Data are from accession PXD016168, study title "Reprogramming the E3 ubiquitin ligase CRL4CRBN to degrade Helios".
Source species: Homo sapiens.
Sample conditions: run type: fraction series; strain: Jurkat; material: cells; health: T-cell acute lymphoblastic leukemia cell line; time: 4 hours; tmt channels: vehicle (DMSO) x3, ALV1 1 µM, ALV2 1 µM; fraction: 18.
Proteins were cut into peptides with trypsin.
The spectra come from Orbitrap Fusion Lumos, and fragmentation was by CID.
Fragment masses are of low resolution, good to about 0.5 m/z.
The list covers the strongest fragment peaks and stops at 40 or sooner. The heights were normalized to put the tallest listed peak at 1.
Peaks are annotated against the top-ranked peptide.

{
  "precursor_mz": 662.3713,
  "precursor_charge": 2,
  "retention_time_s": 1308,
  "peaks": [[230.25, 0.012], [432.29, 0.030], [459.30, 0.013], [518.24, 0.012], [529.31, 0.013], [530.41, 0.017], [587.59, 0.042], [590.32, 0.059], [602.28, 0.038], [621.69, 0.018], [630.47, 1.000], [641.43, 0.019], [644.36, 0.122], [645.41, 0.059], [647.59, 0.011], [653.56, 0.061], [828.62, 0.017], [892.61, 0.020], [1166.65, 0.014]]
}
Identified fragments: b2 +(tmt)-SD = 432.29 | parent-H2O++ = 653.56
Shortlist:
1) (tmt)-SDLQM(ox)QK(tmt) - 60%
2) something unlisted - 40%